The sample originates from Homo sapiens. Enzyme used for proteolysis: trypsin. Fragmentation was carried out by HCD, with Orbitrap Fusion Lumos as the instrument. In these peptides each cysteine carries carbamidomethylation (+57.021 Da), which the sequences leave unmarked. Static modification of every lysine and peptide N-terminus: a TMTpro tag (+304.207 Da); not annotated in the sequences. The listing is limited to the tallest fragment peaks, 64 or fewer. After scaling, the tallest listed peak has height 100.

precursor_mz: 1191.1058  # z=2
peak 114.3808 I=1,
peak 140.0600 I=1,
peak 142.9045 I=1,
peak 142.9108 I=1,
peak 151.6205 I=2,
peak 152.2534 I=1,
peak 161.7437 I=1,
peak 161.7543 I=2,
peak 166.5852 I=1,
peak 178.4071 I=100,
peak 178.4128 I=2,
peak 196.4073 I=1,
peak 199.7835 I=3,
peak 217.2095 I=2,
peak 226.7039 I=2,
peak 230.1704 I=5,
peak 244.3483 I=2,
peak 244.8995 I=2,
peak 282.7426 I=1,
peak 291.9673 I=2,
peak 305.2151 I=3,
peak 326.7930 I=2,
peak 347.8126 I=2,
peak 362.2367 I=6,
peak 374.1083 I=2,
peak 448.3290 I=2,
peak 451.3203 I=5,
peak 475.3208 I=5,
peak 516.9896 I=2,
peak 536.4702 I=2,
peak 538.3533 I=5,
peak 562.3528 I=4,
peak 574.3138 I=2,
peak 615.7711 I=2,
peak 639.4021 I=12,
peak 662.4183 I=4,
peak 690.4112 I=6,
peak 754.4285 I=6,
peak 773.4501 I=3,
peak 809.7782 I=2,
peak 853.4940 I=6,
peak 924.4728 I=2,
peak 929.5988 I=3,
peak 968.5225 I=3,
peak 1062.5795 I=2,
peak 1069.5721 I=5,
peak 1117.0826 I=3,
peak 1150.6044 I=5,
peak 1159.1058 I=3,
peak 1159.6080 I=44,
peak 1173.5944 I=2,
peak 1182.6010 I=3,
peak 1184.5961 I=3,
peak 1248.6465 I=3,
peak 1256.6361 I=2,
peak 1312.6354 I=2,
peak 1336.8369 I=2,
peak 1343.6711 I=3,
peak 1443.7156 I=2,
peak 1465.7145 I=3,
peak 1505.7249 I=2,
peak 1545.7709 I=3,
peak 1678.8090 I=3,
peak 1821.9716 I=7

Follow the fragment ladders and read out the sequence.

From precursor m/z 1191.1058 and charge 2+, the neutral mass comes to 2380.197 Da.

Here is the y series, read from the C-terminus and starting from water plus a proton (19.018):
y1 451.3203: +432.3025 = K(+304.21)
y2 538.3533: +87.0330 = S
y3 639.4021: +101.0488 = T
y4 754.4285: +115.0264 = D
y5 853.4940: +99.0655 = V
y6 968.5225: +115.0285 = D
y7 1069.5721: +101.0496 = T
y8 1184.5961: +115.0240 = D
y? 1443.7156: +259.1195 = a stretch that the mass alone does not identify
MH+ minus the last y ion: 937.49 = a stretch that the mass alone does not identify

Reading from the N-terminal end, the b series starts at a proton (1.007):
b1 362.2367: +361.2294 = G with the terminal +304.21
b2 475.3208: +113.0841 = L/I
b3 562.3528: +87.0320 = S
b4 690.4112: +128.0584 = Q
b? 1312.6354: +622.2242 = a stretch that the mass alone does not identify

Joining the ladders at b 690.4112 and y 1443.7156: 248.08 = a gap that could be M(+15.99) + T

The steps fix GLSQ[gap 248.08][gap 259.1195]DTDVDTSK, where a mass stands for residues that they leave open. Any L could be I.

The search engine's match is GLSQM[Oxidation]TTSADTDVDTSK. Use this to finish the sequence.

248.08 Da is M[Oxidation]T, whose residues add up to 248.083.
259.1195 Da is TSA, whose residues add up to 259.117.
The peptide's calculated mass is 2380.192 Da.

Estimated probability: 99%
Explained peaks: y1 451.3203; y2 538.3533; y3 639.4021; y4 754.4285; y5 853.4940; y6 968.5225; y7 1069.5721; y8 1184.5961; y11 1443.7156; b1 362.2367; b2 475.3208; b3 562.3528; b4 690.4112; b10 1312.6354; b5-CH4SO 773.4501; b8-CH4SO 1062.5795; b10-CH4SO 1248.6465; b14-CH4SO 1678.8090; a4 662.4183; parent-CH4SO^2+ 1159.1058; parent-NH3^2+ 1182.6010; intact tag 305.2151